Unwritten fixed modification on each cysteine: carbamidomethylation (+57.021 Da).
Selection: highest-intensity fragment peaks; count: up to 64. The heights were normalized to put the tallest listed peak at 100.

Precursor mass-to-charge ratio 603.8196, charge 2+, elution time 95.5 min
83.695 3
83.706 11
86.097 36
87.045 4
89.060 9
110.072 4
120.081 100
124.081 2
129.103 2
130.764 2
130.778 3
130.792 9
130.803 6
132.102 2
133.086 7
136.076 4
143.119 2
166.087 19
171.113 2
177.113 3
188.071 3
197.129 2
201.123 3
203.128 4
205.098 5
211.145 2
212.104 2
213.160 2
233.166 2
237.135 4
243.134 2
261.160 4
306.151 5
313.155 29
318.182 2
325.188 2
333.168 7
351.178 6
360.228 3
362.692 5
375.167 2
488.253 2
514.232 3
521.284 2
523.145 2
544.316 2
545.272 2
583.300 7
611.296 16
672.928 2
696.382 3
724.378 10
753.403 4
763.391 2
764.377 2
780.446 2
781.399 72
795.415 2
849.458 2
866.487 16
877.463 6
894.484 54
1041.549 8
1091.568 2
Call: HVNPYIGLFF, probability 99%
Modifications: none
Molecular formula: C61H83N13O13
Theoretical neutral mass: 1205.6233 Da
Backbone bonds with an ion: 7 of 9
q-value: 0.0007
Taxon: Homo sapiens
Order taken from the database: H1-V2, P4-Y5
Ion assignments:
ion	m/z
L/I immonium	86.097
H immonium	110.072
F immonium	120.081
Y immonium	136.076
int(IG-CO)	143.119
y1	166.087
int(IG)	171.113
int(NP)	212.104
int(LF-CO)	233.166
b2	237.135
int(LF)	261.160
b5²⁺	306.151
y2	313.155
int(GLF)	318.182
b3-H2O	333.168
b3	351.178
b6²⁺	362.692
int(NPY)	375.167
int(NPYI)	488.253
b9²⁺	521.284
int(PYIGL)	544.316
a5	583.300
b5	611.296
a6	696.382
b6	724.378
a7	753.403
b7-H2O	763.391
b7-NH3	764.377
b7	781.399
a8	866.487
b8-NH3	877.463
b8	894.484
b9	1041.549

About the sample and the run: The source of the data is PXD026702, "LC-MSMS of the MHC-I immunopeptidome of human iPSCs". Sample source (organism): Homo sapiens. Measurement was carried out with no protease digestion. MS instrument: Q Exactive HF.